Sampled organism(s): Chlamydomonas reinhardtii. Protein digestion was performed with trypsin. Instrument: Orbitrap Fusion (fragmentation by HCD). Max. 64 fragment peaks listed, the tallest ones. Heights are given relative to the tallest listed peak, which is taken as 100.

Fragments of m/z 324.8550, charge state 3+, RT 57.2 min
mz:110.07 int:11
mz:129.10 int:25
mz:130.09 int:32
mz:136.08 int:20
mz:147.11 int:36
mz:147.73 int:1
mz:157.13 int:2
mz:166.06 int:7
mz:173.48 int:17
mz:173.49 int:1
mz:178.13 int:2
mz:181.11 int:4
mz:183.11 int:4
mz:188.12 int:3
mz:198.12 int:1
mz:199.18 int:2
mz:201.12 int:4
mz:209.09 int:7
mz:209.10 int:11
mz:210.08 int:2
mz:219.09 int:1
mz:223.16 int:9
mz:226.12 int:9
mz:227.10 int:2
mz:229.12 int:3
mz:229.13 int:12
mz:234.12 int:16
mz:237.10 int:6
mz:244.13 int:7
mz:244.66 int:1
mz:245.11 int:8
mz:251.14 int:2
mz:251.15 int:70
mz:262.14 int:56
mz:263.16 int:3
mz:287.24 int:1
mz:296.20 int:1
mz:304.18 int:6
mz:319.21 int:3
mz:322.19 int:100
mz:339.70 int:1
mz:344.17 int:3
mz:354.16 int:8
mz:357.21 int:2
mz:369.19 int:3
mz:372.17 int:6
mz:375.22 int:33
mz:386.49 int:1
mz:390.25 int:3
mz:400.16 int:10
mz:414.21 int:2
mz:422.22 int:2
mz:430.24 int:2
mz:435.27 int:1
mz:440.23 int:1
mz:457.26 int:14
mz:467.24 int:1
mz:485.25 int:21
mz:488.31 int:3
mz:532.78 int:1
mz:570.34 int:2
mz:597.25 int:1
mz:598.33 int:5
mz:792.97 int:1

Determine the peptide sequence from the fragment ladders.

Precursor m/z = 324.8550, charge = 3+, neutral mass = 971.543 Da.

y series (read from the C-terminus; start 19.018, water plus a proton):
y1 147.11: +128.09 = K
y2 262.14: +115.03 = D
y3 375.22: +113.08 = L/I
y4 488.31: +113.09 = L/I
Subtracting the last y ion from MH+: 484.24 = a stretch that the mass alone does not identify

b series, reading in from the N-terminus, initial value a proton (1.007):
b2 251.15: +250.14 = a gap that could be H + L/I
b3 322.19: +71.04 = A
b4 485.25: +163.06 = Y
b5 598.33: +113.08 = L/I
Remainder from the last b ion to MH+ minus water: 356.21 = a stretch that the mass alone does not identify

Sequence with mass gaps: [250.14]AYLLDK. I and L are not distinguished.

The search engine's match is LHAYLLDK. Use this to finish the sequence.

250.14 = LH (calculated 250.143)
The whole peptide comes to 971.544 Da, against 971.543 measured.

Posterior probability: 99%
What each peak is: 110.07 imm(H), 129.10 y1-H2O+, 130.09 y1-NH3+, 136.08 imm(Y), 147.11 y1+, 181.11 int HA-CO, 188.12 y3++, 201.12 int LD-CO, 209.10 int HA, 223.16 a2+, 229.12 int LD, 234.12 b4-H2O++, 244.13 y2-H2O+, 244.66 y4++, 245.11 y2-NH3+, 251.15 b2+, 262.14 y2+, 304.18 b3-H2O+, 322.19 b3+, 357.21 y3-H2O+, 372.17 int HAY, 375.22 y3+, 430.24 y7++, 457.26 a4+, 467.24 b4-H2O+, 485.25 b4+, 488.31 y4+, 570.34 a5+, 598.33 b5+